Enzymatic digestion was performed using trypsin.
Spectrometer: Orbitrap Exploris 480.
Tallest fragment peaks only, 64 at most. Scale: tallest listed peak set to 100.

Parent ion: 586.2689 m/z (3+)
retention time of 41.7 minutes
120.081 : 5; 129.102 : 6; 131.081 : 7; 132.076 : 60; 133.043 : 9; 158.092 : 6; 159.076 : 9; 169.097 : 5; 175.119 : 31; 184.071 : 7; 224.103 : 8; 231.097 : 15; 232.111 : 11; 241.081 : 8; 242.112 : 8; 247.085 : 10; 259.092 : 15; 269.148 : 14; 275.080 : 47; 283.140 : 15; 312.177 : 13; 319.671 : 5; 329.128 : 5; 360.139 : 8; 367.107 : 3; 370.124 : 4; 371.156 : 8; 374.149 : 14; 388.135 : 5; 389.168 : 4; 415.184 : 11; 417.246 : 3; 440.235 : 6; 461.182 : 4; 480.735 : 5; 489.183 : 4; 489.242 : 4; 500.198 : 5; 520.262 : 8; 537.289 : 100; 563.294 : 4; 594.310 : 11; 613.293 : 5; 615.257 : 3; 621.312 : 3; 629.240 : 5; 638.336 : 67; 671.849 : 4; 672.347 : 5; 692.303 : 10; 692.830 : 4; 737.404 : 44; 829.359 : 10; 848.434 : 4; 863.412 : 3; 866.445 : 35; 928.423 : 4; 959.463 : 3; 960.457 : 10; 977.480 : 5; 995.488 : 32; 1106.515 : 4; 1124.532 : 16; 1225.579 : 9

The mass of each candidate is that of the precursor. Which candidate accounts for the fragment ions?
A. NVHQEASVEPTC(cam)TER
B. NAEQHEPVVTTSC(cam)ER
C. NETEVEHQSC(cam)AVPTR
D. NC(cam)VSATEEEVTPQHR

Option D, NC(cam)VSATEEEVTPQHR. Match counts for b and y ions: 1 for A, 1 for B, 1 for C and 16 for D.

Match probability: 99%
Matched peaks:
mz,ion
537.289,y4+
638.336,y5+
275.080,b2+
737.404,y6+
866.445,y7+
995.488,y8+
175.119,y1+
1124.532,y9+
231.097,int(TE)
259.092,int(EE)
374.149,b3+
269.148,y4++
312.177,y2+
247.085,a2+
1225.579,y10+
133.043,Imm-C(cam)
159.076,int(SA)
360.139,int(TEE)
241.081,int(EE-H2O)
520.262,y4-NH3+
131.081,int(SA-CO)
440.235,y3+
158.092,y1-NH3+
319.671,y5++
388.135,int(EEE)
613.293,y10++
977.480,y8-H2O+
848.434,y7-H2O+
489.242,y8-H2O++
1106.515,y9-H2O+
370.124,int(EEE-H2O)
389.168,int(SATE)
489.183,int(TEEE)
461.182,b4+
615.257,b6-H2O+
621.312,y5-NH3+